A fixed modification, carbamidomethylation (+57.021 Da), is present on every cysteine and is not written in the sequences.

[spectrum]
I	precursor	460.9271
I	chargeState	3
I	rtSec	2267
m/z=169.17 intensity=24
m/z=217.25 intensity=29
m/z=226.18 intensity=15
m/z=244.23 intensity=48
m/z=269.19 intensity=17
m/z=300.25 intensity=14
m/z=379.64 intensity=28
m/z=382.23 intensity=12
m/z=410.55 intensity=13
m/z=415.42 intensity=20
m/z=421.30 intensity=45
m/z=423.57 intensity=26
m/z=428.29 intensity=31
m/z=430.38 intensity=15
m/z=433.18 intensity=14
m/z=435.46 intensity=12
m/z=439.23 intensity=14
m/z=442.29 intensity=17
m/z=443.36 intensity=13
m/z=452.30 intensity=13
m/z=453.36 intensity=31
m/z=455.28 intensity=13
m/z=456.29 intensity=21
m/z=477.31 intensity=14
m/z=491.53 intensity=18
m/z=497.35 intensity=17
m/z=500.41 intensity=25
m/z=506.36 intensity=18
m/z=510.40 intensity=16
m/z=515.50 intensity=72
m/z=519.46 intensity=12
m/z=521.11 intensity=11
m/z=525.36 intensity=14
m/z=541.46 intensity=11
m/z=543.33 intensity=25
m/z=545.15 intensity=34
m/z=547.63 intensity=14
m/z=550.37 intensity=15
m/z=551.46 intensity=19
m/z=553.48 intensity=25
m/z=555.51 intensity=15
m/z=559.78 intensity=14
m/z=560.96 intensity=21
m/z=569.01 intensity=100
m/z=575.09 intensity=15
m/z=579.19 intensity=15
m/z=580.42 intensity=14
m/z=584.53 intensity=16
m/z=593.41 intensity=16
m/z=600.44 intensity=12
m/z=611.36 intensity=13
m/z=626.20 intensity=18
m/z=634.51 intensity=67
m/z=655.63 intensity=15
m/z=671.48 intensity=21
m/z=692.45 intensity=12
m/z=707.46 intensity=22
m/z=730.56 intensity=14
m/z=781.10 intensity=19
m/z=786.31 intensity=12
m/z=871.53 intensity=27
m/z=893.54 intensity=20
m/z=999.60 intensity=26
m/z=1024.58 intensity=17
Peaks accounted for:
244.23,y2 +PK
428.29,y4 +LA
543.33,y5 +D
671.48,y6 +K
871.53,y8 +TV
999.60,y9 +Q
500.41,y9++
569.01,y10++ +H
634.51,y11++ +M
382.23,b3 +IMH
611.36,b5 +QT
477.31,b8++ +VKD
226.18,y2-H2O
217.25,a2
455.28,precursor-H2O+++
Possible sequences: {"IMHQTVKDLAPK": "firm, 99%"}
Mods: none | Calculated monoisotopic mass: 1379.7595 Da | Mass error: -0.0 ppm | Intensity explained: 34% | Bond coverage: 9 of 11 | From protein: hexokinase (LOC110086784, A0A6J0UWE8) | Position in protein: 874-885 | Taxon: Pogona vitticeps | Precursor neutral mass: 1379.759 Da

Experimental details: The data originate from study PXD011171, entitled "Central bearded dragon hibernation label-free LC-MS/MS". Source species: Pogona vitticeps. Proteins were proteolysed with trypsin. The instrument was Orbitrap Fusion Lumos. Fragment tolerance: 0.5 m/z.